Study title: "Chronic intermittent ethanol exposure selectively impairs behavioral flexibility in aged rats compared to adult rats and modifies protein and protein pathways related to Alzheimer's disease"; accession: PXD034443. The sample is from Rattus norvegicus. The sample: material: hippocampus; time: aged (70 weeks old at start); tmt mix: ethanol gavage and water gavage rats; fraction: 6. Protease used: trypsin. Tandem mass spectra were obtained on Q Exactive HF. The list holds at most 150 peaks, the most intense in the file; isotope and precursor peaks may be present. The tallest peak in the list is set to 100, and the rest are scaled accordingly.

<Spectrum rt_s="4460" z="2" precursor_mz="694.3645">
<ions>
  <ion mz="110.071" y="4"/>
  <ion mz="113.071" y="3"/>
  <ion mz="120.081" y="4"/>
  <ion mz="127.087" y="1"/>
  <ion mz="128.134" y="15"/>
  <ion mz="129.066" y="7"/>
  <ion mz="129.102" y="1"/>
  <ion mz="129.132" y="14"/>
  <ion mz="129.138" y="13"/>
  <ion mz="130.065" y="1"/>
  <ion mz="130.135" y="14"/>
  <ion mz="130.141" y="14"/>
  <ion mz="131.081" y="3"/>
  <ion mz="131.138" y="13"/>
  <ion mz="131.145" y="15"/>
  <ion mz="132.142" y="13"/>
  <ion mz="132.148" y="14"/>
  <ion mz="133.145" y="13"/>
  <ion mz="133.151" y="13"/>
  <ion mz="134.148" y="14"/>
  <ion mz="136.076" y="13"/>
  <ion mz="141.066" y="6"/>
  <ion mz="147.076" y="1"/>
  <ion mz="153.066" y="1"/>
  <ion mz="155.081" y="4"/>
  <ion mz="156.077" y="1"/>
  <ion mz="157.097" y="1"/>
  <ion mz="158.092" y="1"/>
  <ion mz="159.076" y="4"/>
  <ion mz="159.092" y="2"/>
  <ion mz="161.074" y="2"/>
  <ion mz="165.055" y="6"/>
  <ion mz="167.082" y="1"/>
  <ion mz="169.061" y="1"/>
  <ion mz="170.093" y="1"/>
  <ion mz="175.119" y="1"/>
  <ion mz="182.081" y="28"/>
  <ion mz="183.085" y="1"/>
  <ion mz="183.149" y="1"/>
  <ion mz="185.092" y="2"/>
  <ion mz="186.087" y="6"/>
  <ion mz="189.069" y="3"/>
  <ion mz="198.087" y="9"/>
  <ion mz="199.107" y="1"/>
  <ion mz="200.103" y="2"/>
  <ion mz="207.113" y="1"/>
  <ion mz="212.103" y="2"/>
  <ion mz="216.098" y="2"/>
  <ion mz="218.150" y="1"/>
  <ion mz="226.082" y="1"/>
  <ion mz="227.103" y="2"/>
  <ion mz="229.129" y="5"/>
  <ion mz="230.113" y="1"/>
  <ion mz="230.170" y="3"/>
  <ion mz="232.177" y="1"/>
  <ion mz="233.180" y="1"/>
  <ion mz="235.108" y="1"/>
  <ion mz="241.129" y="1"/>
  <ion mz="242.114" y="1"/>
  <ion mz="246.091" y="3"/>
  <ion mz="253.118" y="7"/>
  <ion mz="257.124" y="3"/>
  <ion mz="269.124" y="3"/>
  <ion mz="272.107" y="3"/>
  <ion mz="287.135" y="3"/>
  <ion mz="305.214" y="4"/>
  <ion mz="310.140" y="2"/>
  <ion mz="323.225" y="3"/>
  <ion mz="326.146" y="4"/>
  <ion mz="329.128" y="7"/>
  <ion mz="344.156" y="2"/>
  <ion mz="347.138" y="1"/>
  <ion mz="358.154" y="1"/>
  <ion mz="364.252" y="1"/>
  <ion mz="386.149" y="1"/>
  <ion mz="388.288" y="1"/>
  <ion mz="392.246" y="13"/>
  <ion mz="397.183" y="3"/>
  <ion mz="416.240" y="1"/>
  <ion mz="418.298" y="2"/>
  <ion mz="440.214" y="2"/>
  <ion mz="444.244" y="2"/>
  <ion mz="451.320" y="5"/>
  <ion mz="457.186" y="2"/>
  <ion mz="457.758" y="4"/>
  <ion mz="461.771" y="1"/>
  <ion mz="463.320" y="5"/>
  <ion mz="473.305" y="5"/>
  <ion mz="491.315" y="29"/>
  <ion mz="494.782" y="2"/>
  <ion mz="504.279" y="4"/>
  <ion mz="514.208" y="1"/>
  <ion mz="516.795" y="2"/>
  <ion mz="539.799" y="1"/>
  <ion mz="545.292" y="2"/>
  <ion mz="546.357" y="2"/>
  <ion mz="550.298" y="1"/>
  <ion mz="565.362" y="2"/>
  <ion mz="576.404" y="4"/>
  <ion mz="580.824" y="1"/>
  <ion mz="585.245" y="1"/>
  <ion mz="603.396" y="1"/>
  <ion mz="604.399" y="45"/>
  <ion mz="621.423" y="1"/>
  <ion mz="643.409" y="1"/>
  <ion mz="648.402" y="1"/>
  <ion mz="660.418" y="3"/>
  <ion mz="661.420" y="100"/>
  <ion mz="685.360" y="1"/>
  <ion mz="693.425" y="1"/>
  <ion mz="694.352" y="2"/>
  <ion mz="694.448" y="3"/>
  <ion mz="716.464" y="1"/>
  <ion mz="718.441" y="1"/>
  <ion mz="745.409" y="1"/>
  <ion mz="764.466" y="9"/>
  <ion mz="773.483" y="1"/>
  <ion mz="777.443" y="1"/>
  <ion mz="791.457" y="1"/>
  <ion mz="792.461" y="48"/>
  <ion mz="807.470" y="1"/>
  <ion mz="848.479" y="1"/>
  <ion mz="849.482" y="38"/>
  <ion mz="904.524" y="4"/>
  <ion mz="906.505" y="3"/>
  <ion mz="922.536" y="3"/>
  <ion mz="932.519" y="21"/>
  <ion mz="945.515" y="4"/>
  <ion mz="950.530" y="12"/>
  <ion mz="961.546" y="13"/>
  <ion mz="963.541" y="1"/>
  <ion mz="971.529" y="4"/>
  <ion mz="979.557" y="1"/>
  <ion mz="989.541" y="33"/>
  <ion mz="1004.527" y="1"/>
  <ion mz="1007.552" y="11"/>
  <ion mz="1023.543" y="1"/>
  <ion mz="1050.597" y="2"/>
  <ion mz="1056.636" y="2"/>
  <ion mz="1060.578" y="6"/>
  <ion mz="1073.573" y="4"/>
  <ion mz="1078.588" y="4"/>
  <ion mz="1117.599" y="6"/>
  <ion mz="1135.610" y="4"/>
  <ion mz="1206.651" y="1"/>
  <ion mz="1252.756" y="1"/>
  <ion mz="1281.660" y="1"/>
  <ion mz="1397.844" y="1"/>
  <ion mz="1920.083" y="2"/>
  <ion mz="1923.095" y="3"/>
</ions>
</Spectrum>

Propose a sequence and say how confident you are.
[TMTpro]-SVIGMGTGAGAY
Match probability: 99%

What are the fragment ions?
128.134 -> reporter, 129.066 -> internal-GA, 129.132 -> reporter, 129.138 -> reporter, 130.135 -> reporter, 130.141 -> reporter, 131.081 -> internal-GT-CO, 131.138 -> reporter, 131.145 -> reporter, 132.142 -> reporter, 132.148 -> reporter, 133.145 -> reporter, 133.151 -> reporter, 134.148 -> reporter, 136.076 -> Imm-Y, 141.066 -> internal-GT-H2O, 159.076 -> internal-GT, 161.074 -> internal-GM-CO, 182.081 -> y1, 183.085 -> y1 isotope, 186.087 -> internal-GAG, 189.069 -> internal-GM, 198.087 -> internal-GTG-H2O, 200.103 -> internal-AGA, 212.103 -> internal-TGA-H2O, 216.098 -> internal-GTG, 230.113 -> internal-TGA, 235.108 -> y2-H2O, 246.091 -> internal-GMG, 253.118 -> y2, 257.124 -> internal-GAGA, 287.135 -> internal-GTGA, 305.214 -> intact tag, 310.140 -> y3, 347.138 -> internal-GMGT, 364.252 -> a1, 392.246 -> b1, 463.320 -> a2, 473.305 -> b2-H2O, 491.315 -> b2, 576.404 -> a3, 604.399 -> b3, 643.409 -> b4-H2O, 661.420 -> b4, 685.360 -> precursor-H2O(2+), 764.466 -> a5, 792.461 -> b5, 849.482 -> b6, 922.536 -> a7, 932.519 -> b7-H2O, 950.530 -> b7, 979.557 -> a8, 989.541 -> b8-H2O, 1007.552 -> b8, 1050.597 -> a9, 1060.578 -> b9-H2O, 1078.588 -> b9, 1117.599 -> b10-H2O, 1135.610 -> b10, 1206.651 -> b11

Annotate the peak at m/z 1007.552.
Peak m/z 1007.552 -> b8: the first 8 residues (SVIGMGTG), charge 1+.

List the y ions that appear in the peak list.
y1, y2 and y3.